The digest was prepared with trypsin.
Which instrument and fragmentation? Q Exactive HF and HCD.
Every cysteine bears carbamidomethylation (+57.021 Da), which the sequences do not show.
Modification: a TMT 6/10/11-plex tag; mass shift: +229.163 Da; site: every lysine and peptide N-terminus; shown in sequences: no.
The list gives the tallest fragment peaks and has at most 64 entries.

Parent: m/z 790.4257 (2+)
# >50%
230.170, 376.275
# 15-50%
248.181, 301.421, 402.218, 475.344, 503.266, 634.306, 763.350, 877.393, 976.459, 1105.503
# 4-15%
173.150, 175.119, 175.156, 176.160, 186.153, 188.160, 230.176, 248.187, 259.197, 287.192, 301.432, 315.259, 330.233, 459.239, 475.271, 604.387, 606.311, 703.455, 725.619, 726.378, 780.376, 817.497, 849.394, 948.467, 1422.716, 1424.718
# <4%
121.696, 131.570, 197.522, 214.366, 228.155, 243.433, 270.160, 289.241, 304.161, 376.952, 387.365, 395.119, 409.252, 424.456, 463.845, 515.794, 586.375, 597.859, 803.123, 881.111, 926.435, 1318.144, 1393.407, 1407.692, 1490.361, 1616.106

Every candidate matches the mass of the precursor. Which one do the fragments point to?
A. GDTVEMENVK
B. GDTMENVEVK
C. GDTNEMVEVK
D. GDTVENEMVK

Answer: B

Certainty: 0.99
Peak labels: tag ion at 230.170, a1 at 259.197, b1 at 287.192, y1 at 376.275, b2 at 402.218, y5++ at 409.252, a3 at 475.271, y2 at 475.344, b3 at 503.266, y3-H2O at 586.375, y3 at 604.387, a4 at 606.311, b4 at 634.306, y4 at 703.455, b5 at 763.350, y5 at 817.497, a6 at 849.394, b6 at 877.393, a7 at 948.467, b7 at 976.459, b8 at 1105.503